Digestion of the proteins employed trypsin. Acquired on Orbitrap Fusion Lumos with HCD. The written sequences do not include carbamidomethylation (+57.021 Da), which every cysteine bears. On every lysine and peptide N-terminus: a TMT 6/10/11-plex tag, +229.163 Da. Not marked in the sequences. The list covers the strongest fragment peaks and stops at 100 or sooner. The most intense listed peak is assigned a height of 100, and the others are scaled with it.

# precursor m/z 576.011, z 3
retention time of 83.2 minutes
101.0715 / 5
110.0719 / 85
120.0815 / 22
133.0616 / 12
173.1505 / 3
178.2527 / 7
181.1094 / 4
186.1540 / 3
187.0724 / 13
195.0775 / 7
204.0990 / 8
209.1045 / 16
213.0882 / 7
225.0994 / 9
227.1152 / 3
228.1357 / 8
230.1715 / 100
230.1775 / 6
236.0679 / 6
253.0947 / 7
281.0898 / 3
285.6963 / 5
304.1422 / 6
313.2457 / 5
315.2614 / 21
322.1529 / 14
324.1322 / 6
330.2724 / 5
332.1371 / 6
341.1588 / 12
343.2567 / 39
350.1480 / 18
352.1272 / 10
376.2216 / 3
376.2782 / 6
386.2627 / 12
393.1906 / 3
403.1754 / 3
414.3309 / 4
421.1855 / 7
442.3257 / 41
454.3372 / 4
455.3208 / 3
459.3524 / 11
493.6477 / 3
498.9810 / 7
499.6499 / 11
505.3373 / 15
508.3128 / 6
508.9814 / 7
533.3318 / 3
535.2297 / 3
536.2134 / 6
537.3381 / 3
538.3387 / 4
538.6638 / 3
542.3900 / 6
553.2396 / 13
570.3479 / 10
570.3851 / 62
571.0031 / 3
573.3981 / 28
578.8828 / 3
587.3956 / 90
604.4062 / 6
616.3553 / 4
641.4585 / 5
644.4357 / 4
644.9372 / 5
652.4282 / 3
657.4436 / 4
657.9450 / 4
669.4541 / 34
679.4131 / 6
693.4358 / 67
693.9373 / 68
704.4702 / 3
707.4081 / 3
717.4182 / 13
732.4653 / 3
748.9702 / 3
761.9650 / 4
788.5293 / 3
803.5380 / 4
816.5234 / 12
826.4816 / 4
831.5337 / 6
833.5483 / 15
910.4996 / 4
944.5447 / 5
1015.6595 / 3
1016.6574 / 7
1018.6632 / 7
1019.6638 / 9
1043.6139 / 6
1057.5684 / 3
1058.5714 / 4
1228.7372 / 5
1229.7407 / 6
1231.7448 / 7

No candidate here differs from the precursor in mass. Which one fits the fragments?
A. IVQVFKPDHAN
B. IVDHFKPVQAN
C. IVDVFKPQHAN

Choose A, IVQVFKPDHAN.

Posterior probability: 0.99
Peak identities: 101.0715 Imm-Q, 110.0719 Imm-H, 120.0815 Imm-F, 133.0616 y1, 181.1094 int(HA-CO), 187.0724 y2-NH3, 204.0990 y2, 209.1045 int(HA), 213.0882 int(PD), 225.0994 int(DH-CO), 228.1357 int(VQ), 230.1715 tag ion, 253.0947 int(DH), 315.2614 a1, 324.1322 y3-NH3, 341.1588 y3, 343.2567 b1, 350.1480 int(PDH), 414.3309 a2, 421.1855 int(PDHA), 442.3257 b2, 455.3208 int(KP), 505.3373 int(FK), 535.2297 y5-H2O, 536.2134 y5-NH3, 542.3900 a3, 553.2396 y5, 570.3479 int(KPD), 570.3851 b3, 578.8828 b6-NH3²⁺, 587.3956 b6²⁺, 604.4062 int(VFK), 641.4585 a4, 652.4282 b4-NH3, 669.4541 b4, 693.4358 b8²⁺, 693.9373 b8²⁺ isotope, 707.4081 int(KPDH), 717.4182 int(FKPD), 732.4653 int(QVFK), 761.9650 b9²⁺, 788.5293 a5, 816.5234 b5, 910.4996 y6, 1057.5684 y7, 1058.5714 y7 isotope